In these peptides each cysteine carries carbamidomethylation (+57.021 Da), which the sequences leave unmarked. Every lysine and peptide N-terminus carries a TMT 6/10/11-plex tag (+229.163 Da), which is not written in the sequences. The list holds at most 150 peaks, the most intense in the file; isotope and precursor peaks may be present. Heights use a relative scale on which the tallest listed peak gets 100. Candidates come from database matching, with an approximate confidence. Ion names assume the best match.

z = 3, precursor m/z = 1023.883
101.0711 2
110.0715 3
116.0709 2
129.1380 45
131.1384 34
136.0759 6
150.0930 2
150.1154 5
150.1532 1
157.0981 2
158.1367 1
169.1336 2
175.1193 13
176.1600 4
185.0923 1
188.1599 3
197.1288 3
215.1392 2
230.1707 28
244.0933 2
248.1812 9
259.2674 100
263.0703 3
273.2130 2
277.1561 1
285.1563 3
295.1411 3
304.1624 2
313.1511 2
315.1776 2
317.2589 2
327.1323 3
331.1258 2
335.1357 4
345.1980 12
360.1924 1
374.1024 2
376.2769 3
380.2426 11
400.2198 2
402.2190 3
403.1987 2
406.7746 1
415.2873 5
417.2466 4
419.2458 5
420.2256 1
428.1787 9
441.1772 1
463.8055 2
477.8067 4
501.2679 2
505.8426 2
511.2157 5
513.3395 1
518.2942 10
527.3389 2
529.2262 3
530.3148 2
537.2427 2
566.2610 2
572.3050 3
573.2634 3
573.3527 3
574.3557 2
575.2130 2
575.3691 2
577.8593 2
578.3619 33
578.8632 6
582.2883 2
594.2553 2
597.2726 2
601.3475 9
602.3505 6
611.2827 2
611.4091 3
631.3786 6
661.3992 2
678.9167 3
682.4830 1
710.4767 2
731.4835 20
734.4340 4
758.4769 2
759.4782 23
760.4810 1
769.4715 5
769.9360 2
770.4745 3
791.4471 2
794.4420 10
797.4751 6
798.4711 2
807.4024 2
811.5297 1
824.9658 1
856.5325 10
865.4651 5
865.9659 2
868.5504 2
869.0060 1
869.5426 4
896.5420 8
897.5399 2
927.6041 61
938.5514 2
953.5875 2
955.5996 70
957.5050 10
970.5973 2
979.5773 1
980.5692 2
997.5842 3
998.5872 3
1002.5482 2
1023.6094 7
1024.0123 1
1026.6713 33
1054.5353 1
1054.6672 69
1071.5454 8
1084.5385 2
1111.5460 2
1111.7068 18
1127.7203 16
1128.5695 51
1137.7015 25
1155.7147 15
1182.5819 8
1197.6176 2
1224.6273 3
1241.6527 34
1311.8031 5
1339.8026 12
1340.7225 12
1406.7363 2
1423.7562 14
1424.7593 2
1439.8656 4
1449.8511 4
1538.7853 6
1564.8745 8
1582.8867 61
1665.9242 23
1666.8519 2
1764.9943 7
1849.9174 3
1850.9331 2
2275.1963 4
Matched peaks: 175.1193 [y1], 304.1624 [y2], 417.2466 [y3], 518.2942 [y4], 631.3786 [y5], 794.4420 [y6], 957.5050 [y7], 1071.5454 [y8], 1128.5695 [y9], 1241.6527 [y10], 1340.7225 [y11], 345.1980 [b1], 402.2190 [b2], 759.4782 [b3], 380.2426 [b3²⁺], 856.5325 [b4], 955.5996 [b5], 1054.6672 [b6], 1155.7147 [b7], 578.3619 [b7²⁺], 1339.8026 [b9], 734.4340 [b10²⁺], 1582.8867 [b11], 865.4651 [b12²⁺], 400.2198 [y3-NH3], 501.2679 [y4-NH3], 1111.5460 [y9-NH3], 1224.6273 [y10-NH3], 1423.7562 [y12-CH4SO], 1538.7853 [y13-CH4SO], 1666.8519 [y14-CH4SO], 1850.9331 [y16-CH4SO], 1137.7015 [b7-H2O], 661.3992 [b9-H2O²⁺], 1449.8511 [b10-H2O], 1564.8745 [b11-H2O], 1665.9242 [b12-CH4SO], 1764.9943 [b13-CH4SO], 731.4835 [a3], 927.6041 [a5], 1026.6713 [a6], 1127.7203 [a7], 1311.8031 [a9], 1002.5482 [p-CH4SO³⁺], 157.0981 [int PS-CO], 169.1336 [int PV-CO], 185.0923 [int PS], 197.1288 [int PV], 215.1392 [int LT], 244.0933 [int QD], 263.0703 [int DM[+15.9949]], 277.1561 [int YL], 285.1563 [int LGN], 295.1411 [int PSQ-H2O], 313.1511 [int PSQ], 327.1323 [int YY], 331.1258 [int SQD], 335.1357 [int GNY], 415.2873 [int GK], 428.1787 [int PSQD], 441.1772 [int NYY], 575.2130 [int PSQDM[+15.9949]], 611.4091 [int GKPV], 101.0711 [immonium Q], 136.0759 [immonium Y], 230.1707 [cleaved tag], 129.1380 [reporter ion], 131.1384 [reporter ion], 578.8632 [b7²⁺ 13C], 760.4810 [b3 13C], 865.9659 [b12²⁺ 13C], 1424.7593 [y12-CH4SO 13C]
Ranked matches:
1. DGKPVVTPSQDM[+15.9949]VLGNYYLTLER [0.99]
Molecular formula: C131[13C]8H223N31[15N]2O42S
Theoretical neutral mass: 3068.6258 Da
Backbone bonds with an ion: 21 of 22
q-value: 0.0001
Protein: DNA-directed RNA polymerase subunit beta' (rpoC, P37871)

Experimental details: In terms of species, the sample is from Bacillus subtilis PY79. Conditions of this sample: strain: PY79; material: mature spores; extract: high pH reversed-phase peptide fraction; fraction: 5. Proteins were subjected to digestion with trypsin. Spectra from Orbitrap Fusion.